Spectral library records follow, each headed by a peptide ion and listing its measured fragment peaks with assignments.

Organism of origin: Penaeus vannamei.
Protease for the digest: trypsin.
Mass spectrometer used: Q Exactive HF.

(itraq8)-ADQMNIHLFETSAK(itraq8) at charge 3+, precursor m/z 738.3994
104.053(0.06)(imm M) 110.072(1.00)(imm H) 136.076(0.24) 139.087(0.06) 141.093(0.12) 143.100(0.11) 145.099(0.17) 147.110(0.12)
149.117(0.07) 156.077(0.06) 159.092(0.11) 163.111(0.07) 175.119(0.22) 201.183(0.35) 203.183(0.14) 205.191(0.08)
219.193(0.34) 221.194(0.13) 223.156(0.08)(int(IH-CO)) 223.201(0.07) 245.166(0.08) 251.151(0.10)(int(IH)) 253.076(0.08) 305.210(0.15)(cleaved tag)
323.218(0.11) 353.680(0.08) 376.243(0.09)(b1) 392.239(0.07) 412.213(0.07) 418.295(0.12) 434.253(0.08) 451.316(0.28)(y1)
460.129(0.07) 491.277(0.16)(b2) 494.273(0.21) 522.356(0.09)(y2) 533.317(0.07) 543.785(0.11) 557.784(0.41)(b7^2) 585.771(0.07)
609.388(0.10)(y3) 614.325(0.14)(b8^2) 619.334(0.10)(b3) 694.705(0.10) 706.353(0.32) 710.440(0.11)(y4) 750.365(0.06)(b4) 752.385(0.16)(b10^2)
770.391(0.07) 839.476(0.09)(y5) 841.428(0.06) 860.556(0.10) 864.418(0.35)(b5) 898.448(0.10) 926.438(0.33) 949.510(0.07)(a6)
977.502(0.38)(b6) 986.544(0.20)(y6) 1025.509(0.08) 1026.502(0.08) 1027.529(0.06) 1058.484(0.06) 1099.643(0.09)(y7) 1187.518(0.10)
Confidence: 0.99